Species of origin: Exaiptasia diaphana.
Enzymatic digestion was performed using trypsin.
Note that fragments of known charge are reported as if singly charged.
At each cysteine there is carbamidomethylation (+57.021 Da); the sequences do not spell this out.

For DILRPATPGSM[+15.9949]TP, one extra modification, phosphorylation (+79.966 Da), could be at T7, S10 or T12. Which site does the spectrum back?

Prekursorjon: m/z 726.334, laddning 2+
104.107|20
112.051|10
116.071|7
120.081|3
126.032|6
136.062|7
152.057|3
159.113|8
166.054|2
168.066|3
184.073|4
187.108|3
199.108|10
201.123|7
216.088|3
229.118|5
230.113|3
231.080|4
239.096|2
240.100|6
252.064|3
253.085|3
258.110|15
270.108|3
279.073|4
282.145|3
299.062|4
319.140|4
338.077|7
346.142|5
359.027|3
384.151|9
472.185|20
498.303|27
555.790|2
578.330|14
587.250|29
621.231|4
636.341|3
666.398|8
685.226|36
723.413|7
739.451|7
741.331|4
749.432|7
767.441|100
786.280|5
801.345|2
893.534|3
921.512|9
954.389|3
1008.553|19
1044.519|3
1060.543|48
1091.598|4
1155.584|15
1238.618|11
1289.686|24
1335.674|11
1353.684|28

b10 at 1008.553 and b11 at 1155.584: consistent with T12, not with S10. The evidence from y6 at 685.226, b7 at 767.441 and b10 at 1008.553 fits T12 and not T7. Site = T12; peptide = DILRPATPGSM[+15.9949]T[+79.9663]P.

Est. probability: 0.99
Explained peaks:
767.44: b7
685.23: y6
587.25: y6-H3PO4
498.30: b4
1008.55: b10
1155.58: b11
578.33: b5-NH3
1238.62: b12-H3PO4
199.11: y2-H3PO4
921.51: b9
666.40: b6
116.07: y1
749.43: b7-H2O
739.45: a7
201.12: a2
229.12: b2
346.14: y3-H3PO4
786.28: y7
621.23: y6-CH4SO
279.07: y2-H2O